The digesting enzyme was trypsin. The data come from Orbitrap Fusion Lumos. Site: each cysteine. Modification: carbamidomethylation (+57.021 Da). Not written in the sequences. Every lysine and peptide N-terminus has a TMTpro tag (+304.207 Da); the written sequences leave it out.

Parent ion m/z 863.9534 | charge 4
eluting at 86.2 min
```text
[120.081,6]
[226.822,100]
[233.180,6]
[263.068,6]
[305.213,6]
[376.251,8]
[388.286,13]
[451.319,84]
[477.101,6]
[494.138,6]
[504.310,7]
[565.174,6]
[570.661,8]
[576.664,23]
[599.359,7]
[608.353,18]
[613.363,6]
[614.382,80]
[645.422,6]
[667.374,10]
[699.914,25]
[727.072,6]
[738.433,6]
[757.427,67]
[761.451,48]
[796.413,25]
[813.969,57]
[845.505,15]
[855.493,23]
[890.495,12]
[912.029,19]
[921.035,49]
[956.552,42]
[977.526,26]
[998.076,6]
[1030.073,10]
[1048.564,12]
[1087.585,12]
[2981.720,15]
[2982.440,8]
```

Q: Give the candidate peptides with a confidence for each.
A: AAGYELGKDITLAM[+15.9949]DCAASEFYK (near certain, 99%)

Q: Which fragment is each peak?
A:
ion	m/z
immonium F	120.081
internal-M[+15.9949]D	263.068
whole tag	305.213
b1	376.251
y1	451.319
internal-AM[+15.9949]DC	494.138
b3	504.310
y2	614.382
b4	667.374
b8^2	699.914
b9^2	757.427
y3	761.451
b5	796.413
b10^2	813.969
b11-H2O^2	855.493
y4	890.495
b12-H2O^2	912.029
b12^2	921.035
b13^2	956.552
y5	977.526
b14^2	1030.073
y6	1048.564
b15^2	1087.585

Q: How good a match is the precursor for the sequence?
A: A theoretical m/z of 863.9529 puts the error at +0.6 ppm.